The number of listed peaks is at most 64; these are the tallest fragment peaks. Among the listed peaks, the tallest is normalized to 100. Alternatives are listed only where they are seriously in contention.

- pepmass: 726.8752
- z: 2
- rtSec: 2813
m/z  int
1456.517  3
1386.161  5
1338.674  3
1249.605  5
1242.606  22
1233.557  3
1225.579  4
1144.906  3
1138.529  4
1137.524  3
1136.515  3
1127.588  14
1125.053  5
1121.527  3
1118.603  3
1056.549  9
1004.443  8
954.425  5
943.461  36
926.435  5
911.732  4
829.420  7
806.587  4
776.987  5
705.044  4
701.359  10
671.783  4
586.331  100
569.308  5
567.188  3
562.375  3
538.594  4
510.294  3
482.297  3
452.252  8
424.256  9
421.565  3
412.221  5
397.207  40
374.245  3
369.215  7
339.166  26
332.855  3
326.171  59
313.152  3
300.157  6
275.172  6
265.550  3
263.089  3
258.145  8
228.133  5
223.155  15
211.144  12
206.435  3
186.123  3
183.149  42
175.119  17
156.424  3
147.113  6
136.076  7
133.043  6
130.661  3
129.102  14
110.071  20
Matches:
  PLDAINQDPSQVR (99%)
Modified residues: none
Elemental formula: C61H101N19O22
Calculated monoisotopic mass: 1451.7369 Da
Mass error: -0.7 ppm
Cleavages seen: 8 of 12
Protein match: Xin actin-binding repeat-containing protein 1 (XIRP1, Q702N8)
Observed mass: 1451.736 Da
Residues whose order the peaks leave open: P1-L2, P9-V12
Ions assigned: [(175.119, "y1"), (183.149, "a2"), (211.144, "b2"), (228.133, "IN internal"), (300.157, "LDA internal"), (313.152, "PSQ internal"), (326.171, "b3"), (369.215, "a4"), (397.207, "b4"), (412.221, "PSQV internal"), (482.297, "a5"), (510.294, "b5"), (569.308, "y5-NH3"), (586.331, "y5"), (701.359, "y6"), (829.420, "y7"), (926.435, "y8-NH3"), (943.461, "y8"), (1056.549, "y9"), (1127.588, "y10"), (1225.579, "y11-NH3"), (1242.606, "y11"), (1338.674, "y12-NH3")]

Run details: Organism(s): Homo sapiens. Experimental condition: clinical group: histologically normal; time: adult; material: heart; extract: basic reversed-phase peptide fractionation; method: basic reversed-phase fractionation, LTQ Orbitrap Elite; fraction: 13. Proteins were proteolysed with trypsin. Precursors were fragmented using HCD.